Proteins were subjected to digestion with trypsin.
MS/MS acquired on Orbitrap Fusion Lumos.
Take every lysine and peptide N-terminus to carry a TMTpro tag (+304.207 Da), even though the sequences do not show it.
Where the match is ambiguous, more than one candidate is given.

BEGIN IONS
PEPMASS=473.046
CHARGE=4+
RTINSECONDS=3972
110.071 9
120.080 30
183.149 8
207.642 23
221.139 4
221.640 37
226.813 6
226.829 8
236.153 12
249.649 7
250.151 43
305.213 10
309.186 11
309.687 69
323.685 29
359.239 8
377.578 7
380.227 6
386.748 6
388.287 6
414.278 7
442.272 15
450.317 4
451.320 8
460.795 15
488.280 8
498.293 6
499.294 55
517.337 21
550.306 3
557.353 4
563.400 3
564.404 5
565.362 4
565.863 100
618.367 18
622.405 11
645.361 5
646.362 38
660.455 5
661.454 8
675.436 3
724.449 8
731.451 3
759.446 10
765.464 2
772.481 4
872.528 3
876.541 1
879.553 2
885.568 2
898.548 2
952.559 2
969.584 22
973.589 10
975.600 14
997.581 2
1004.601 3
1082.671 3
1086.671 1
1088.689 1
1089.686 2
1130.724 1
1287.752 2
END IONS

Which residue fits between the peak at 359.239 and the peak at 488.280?
Gap: 129.041 | Match: glutamate (E) | Residue mass: 129.043

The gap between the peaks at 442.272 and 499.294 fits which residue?
Delta = 57.022; match: glycine (G) (residue mass 57.021).

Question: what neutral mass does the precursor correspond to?
1888.155 Da, where the mass equals 4 times (m/z − 1.00728).

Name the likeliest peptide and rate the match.
#1 HGFLPLKEIAR - 0.99

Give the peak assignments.
110.071: imm H; 120.080: imm F; 221.640: b_1(2+); 250.151: b_2(2+); 305.213: whole tag; 323.685: b_3(2+); 359.239: y_3; 377.578: y_7(3+); 380.227: b_4(2+); 414.278: a_1; 442.272: b_1; 460.795: y_5(2+); 488.280: y_4; 499.294: b_2; 517.337: y_6(2+); 557.353: y_7-NH3(2+); 565.863: y_7(2+); 618.367: a_3; 622.405: y_8(2+); 646.362: b_3; 675.436: internal-LKE; 724.449: y_10(2+); 731.451: a_4; 759.446: b_4; 885.568: internal-PLKEI; 969.584: b_6; 1130.724: y_7

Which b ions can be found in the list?
b1, b2, b3, b4 and b6.

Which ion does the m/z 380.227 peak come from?
m/z 380.227 = b_4(2+); the first 4 residues (HGFL), charge 2+.